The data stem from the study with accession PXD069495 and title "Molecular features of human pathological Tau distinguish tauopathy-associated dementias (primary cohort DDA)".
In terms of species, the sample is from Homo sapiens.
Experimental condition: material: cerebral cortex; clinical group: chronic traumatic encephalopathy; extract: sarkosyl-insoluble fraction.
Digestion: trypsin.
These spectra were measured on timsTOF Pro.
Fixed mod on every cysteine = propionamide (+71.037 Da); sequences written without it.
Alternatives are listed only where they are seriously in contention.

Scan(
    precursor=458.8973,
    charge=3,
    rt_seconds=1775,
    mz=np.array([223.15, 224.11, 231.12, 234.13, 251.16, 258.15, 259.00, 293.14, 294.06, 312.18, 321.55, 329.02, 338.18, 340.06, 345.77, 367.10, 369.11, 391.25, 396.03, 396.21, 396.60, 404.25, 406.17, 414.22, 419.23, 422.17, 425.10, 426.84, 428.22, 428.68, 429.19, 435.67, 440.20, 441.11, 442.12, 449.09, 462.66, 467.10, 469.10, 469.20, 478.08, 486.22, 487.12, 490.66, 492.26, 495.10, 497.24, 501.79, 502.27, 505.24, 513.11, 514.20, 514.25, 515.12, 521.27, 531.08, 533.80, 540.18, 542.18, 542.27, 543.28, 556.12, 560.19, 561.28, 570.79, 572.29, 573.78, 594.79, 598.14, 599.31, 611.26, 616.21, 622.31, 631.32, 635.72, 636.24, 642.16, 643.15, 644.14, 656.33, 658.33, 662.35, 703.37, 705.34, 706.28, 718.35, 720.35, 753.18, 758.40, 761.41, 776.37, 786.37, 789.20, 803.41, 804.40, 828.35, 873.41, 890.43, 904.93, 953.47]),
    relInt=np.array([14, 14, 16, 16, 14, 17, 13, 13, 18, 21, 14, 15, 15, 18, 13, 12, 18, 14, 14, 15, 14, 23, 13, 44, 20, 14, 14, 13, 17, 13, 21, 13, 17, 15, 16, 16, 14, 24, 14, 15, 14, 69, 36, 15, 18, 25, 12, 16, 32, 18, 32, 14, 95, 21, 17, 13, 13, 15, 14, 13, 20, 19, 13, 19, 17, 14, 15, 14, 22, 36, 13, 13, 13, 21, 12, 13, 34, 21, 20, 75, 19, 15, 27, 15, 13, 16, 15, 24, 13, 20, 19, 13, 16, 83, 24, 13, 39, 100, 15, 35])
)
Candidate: AYIHSFGICHR
Match probability: 0.99
Intensity explained: 34% | Neutral mass: 1373.670 Da | Cleavage: one end was not made by the enzyme | Order not shown by the fragments: A1-Y2, H10-R11
Assigned peaks: 890.43 y7, 514.25 y8^2, 803.41 y6, 656.33 y5, 486.22 y3, 414.22 internal YIH, 873.41 y7-17, 599.31 y4, 429.19 internal HSFG, 312.18 y2, 776.37 b7, 505.24 y8-18^2, 570.79 y9^2, 234.13 b4-18^2, 338.18 internal IHS, 469.20 y3-17, 572.29 b5, 786.37 y6-17